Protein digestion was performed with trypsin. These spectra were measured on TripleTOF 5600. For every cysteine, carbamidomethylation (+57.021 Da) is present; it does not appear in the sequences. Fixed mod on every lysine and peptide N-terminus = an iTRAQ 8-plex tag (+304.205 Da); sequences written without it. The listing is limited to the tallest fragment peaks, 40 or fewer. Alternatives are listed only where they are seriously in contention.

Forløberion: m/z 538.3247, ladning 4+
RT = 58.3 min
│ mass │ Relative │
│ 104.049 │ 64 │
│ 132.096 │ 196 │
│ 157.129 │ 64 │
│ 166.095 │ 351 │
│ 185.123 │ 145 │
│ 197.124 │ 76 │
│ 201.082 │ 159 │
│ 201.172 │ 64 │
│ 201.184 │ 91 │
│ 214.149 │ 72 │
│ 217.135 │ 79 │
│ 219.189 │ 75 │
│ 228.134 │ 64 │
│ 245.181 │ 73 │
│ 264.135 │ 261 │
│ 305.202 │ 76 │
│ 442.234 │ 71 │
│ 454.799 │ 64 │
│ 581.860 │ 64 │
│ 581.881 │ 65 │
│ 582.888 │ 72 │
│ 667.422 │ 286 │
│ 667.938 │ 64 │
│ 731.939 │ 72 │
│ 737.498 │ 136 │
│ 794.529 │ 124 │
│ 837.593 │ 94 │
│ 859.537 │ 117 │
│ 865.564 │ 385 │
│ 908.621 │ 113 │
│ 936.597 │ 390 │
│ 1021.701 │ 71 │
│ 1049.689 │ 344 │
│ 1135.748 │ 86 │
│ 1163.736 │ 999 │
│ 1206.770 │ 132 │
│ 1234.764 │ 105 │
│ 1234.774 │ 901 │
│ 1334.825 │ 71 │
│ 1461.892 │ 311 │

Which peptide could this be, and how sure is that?
KGAALNAVQIAEMLL
Confidence in the match: 99%

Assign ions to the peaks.
228.134,int. LN
667.422,b(8)++
794.529,b(2)
837.593,a(3)
865.564,b(3)
936.597,b(4)
1049.689,b(5)
1163.736,b(6)
1206.770,a(7)
1234.774,b(7)
1461.892,b(9)

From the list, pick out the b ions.
b2, b3, b4, b5, b6, b7, b8 and b9.

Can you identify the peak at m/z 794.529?
m/z: 794.529 | Ion: b(2) | Description: the first 2 residues (KG), charge 1+

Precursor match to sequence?
The m/z should be 538.3261 in theory, so the error is -2.7 ppm.